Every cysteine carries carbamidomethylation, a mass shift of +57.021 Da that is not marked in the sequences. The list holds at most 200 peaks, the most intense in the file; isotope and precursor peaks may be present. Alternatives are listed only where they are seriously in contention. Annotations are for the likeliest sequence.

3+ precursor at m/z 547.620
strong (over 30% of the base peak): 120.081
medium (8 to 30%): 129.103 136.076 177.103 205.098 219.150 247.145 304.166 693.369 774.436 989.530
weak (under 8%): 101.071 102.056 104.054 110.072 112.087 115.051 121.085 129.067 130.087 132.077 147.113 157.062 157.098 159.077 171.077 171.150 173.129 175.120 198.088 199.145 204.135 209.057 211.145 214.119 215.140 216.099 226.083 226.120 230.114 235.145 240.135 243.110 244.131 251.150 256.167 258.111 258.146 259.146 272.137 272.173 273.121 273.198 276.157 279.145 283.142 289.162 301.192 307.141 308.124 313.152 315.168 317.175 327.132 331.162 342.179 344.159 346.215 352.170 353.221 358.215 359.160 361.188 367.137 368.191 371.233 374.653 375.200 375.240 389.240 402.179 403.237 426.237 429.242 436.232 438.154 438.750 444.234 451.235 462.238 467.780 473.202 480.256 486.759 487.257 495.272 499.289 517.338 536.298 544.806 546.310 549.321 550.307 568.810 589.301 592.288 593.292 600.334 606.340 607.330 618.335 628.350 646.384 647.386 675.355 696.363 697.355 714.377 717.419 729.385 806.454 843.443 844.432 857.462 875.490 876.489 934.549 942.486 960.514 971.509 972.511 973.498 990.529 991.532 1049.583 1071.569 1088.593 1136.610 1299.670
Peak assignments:
175.120,y1
289.162,y2
436.232,y3
549.321,y4
606.340,y5
693.369,y6
806.454,y7
934.549,y8
467.780,y8^2+
1049.583,y9
1136.610,y10
568.810,y10^2+
1299.670,y11
243.110,b2
342.179,b3
272.137,y2-NH3
675.355,y6-H2O
226.083,b2-NH3
240.135,int. LSG-H2O
258.146,int. LSG
313.152,int. SDK-H2O
331.162,int. SDK
371.233,int. LSGL
101.071,immonium Q
112.087,immonium R-NH3
120.081,immonium F
136.076,immonium Y
121.085,immonium F 13C
Top candidate: NQVYSDKLSGLFNR
Confidence: 99%
Alternative assignments: n/a
Modifications: none
Formula: C72H113N21O23
Explained intensity: 39%
Bonds covered: 12 of 13
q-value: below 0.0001
Neutral mass: 1639.838 Da
Probable second peptide in the scan: FGVVFVNTGAEKLEK, 3+, precursor 546.64. Ions: y1 147.113, b2 205.098, y2 276.157, b3 304.166, y3 389.240, b4 403.237, y4 517.338, b5 550.307, y5 646.384, y6 717.419, y7 774.436, y8 875.490, y9 989.530, y10 1088.593

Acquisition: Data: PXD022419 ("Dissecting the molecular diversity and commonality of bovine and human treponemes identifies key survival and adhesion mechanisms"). Sample conditions: material: cell pellet. Enzyme: trypsin. Instrument for these spectra: Q Exactive.